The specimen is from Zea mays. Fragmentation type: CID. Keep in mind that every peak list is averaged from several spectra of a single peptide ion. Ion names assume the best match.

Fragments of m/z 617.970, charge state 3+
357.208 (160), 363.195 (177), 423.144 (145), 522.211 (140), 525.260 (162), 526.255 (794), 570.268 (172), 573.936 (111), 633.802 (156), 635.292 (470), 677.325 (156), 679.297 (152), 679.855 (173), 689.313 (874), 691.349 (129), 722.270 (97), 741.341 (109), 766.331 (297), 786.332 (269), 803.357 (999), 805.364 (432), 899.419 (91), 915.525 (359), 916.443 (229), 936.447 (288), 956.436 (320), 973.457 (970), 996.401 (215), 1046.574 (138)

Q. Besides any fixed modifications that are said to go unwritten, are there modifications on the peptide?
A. The answer is no.

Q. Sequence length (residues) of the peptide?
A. 16 residues long.

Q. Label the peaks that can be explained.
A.
y6	803.357
y8	973.457
y5	689.313
y4	526.255
b6	635.292
y8-NH3	956.436
b7	766.331
b9	936.447
y6-NH3	786.332
y7	916.443
y3	363.195
b4	357.208
int(GSYD)	423.144
y7-NH3	899.419

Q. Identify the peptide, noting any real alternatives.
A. LVGSYDMLGLNYYTSR
Match confidence: high

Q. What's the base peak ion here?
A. The ion y6 accounts for m/z 803.357: the last 6 residues (NYYTSR), charge 1+.

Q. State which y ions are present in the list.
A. y3, y4, y5, y6, y7 and y8.

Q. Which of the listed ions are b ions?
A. b4, b6, b7 and b9.

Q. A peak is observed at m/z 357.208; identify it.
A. The ion b4 gives the peak at m/z 357.208; it corresponds to the first 4 residues (LVGS), charge 1+.